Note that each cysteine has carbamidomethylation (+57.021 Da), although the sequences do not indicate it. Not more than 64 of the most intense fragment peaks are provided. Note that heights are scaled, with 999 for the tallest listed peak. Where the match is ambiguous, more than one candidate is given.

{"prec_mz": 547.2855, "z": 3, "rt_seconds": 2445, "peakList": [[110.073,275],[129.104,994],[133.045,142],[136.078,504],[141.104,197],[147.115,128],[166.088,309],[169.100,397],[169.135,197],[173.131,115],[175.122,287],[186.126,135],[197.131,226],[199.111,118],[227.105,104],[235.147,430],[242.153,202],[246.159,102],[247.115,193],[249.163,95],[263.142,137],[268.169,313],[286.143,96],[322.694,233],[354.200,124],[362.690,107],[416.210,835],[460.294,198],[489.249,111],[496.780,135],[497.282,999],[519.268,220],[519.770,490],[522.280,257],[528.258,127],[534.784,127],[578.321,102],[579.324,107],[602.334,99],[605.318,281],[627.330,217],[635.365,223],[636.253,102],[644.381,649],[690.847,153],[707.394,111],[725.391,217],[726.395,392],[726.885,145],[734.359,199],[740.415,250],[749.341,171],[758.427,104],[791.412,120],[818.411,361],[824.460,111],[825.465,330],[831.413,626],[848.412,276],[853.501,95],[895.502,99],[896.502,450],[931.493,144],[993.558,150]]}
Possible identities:
- KMVYISCNPSTLAR (0.90)
Modified residues: only the fixed ones
Theoretical neutral mass: 1638.8222 Da
Mass error: +7.6 ppm
Cleavages seen: 7 of 13
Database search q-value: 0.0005
From protein: 23S rRNA (Uracil(1939)-C(5))-methyltransferase RlmD (rlmD, A0AAW9K162)
Location: 410-423
Measured neutral mass: 1638.835 Da
Residues whose order the peaks leave open: K1-Y4, S6-C7, P9-S10, T11-L12
Annotation: 644.381 (y6+), 136.078 (imm. Y), 175.122 (y1+), 522.280 (b4+), 740.415 (y7-H2O+), 322.694 (y6++), 635.365 (b5+), 460.294 (y4+), 133.045 (imm. C(cam)), 758.427 (y7+), 246.159 (y2+)
Apparently also in the isolation window: VPAVFTASATK (2+, m/z 546.32): 147.115 (y1+), 197.131 (b2+), 268.169 (b3+), 578.321 (y6+), 725.391 (y7+), 824.460 (y8+), 895.502 (y9+)

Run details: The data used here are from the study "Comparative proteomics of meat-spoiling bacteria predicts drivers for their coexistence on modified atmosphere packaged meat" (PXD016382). Sample details: material: bacterial cells; medium: meat simulation medium; time: exponential growth phase. Proteolysis: trypsin. The spectra come from Q Exactive HF-X, and fragmentation was by HCD.